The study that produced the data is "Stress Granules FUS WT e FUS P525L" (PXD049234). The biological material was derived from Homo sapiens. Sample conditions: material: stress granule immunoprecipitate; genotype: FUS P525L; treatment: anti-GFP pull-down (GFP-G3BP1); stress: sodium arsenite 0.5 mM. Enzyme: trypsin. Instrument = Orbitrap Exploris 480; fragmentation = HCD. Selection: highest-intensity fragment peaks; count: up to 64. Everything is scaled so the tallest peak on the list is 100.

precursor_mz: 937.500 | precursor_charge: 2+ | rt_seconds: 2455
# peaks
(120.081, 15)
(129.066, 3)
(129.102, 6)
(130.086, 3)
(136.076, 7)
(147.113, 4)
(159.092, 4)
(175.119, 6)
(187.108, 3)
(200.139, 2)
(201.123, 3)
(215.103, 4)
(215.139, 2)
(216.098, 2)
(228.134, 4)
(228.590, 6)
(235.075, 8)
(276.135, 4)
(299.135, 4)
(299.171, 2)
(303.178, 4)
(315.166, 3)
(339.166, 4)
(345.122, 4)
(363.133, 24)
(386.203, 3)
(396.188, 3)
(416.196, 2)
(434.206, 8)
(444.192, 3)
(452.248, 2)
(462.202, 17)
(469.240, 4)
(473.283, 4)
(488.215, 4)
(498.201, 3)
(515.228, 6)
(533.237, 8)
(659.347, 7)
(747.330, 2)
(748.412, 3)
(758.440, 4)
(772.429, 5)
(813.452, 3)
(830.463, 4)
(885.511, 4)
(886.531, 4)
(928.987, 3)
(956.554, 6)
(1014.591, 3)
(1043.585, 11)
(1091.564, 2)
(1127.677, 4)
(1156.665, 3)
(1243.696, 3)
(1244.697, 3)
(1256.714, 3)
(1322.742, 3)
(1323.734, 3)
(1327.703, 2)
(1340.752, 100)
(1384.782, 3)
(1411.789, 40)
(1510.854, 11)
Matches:
#1 M(ox)SQVAPSLSALIGEAVGAR at M+1: highly likely
Mods: oxidation on M1; Molecular formula: C79H137N23O27S; Residues the ladder does not order: M1-S2, G13-E14, A15-V16, G17-A18
Identified fragments: 175.119 -> y1 | 303.178 -> y3 | 473.283 -> y5 | 659.347 -> y7 | 772.429 -> y8 | 885.511 -> y9 | 956.554 -> y10 | 1043.585 -> y11 | 1156.665 -> y12 | 1243.696 -> y13 | 1340.752 -> y14 | 1411.789 -> y15 | 1510.854 -> y16 | 235.075 -> b2 | 363.133 -> b3 | 462.202 -> b4 | 533.237 -> b5 | 1322.742 -> y14-H2O | 1323.734 -> y14-NH3 | 299.135 -> b3-CH4SO | 345.122 -> b3-H2O | 444.192 -> b4-H2O | 469.240 -> b5-CH4SO | 515.228 -> b5-H2O | 434.206 -> a4 | 129.066 -> internal GA | 200.139 -> internal QV-CO | 201.123 -> internal SL | 216.098 -> internal SQ | 228.134 -> internal QV | 299.171 -> internal QVA | 315.166 -> internal SQV | 386.203 -> internal SQVA | 1244.697 -> y13 iso1